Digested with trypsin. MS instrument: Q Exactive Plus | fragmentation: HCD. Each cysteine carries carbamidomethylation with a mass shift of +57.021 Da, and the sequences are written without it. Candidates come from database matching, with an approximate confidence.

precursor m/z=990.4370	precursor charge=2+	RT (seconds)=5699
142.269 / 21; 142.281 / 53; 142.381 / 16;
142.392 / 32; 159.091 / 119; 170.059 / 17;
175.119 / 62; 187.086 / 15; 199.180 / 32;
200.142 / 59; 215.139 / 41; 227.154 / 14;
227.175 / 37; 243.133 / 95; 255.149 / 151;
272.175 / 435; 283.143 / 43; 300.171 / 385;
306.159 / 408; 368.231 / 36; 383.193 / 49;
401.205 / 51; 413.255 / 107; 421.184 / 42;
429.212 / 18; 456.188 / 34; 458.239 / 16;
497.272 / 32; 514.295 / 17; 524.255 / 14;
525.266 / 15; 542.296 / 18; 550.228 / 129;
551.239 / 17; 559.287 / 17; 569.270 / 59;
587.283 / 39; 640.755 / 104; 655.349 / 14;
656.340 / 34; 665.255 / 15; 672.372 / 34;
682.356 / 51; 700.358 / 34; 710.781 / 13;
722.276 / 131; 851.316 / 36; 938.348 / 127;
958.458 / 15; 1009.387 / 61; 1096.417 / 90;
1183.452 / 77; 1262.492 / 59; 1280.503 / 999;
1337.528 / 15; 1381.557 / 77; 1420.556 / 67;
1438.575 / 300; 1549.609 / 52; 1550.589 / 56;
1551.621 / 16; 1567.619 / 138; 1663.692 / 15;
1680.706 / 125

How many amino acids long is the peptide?
It contains 18 residues.

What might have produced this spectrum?
WLLEGTPSSASEGDEDMR - high, 99%

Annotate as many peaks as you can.
159.09 is W immonium | 175.12 is y1 | 199.18 is int. LL-CO | 215.14 is int. LE-CO | 227.18 is int. LL | 243.13 is int. LE | 272.18 is a2 | 300.17 is b2 | 306.16 is y2 | 401.21 is int. LEGT | 413.26 is b3 | 421.18 is y3 | 542.30 is b4 | 550.23 is y4 | 640.76 is y12²⁺ | 665.26 is y5 | 672.37 is a6 | 682.36 is b6-H2O | 700.36 is b6 | 710.78 is y14-H2O²⁺ | 722.28 is y6 | 851.32 is y7 | 938.35 is y8 | 1009.39 is y9 | 1096.42 is y10 | 1183.45 is y11 | 1262.49 is y12-H2O | 1280.50 is y12 | 1381.56 is y13 | 1420.56 is y14-H2O | 1438.58 is y14 | 1549.61 is y15-H2O | 1550.59 is y15-NH3 | 1567.62 is y15 | 1680.71 is y16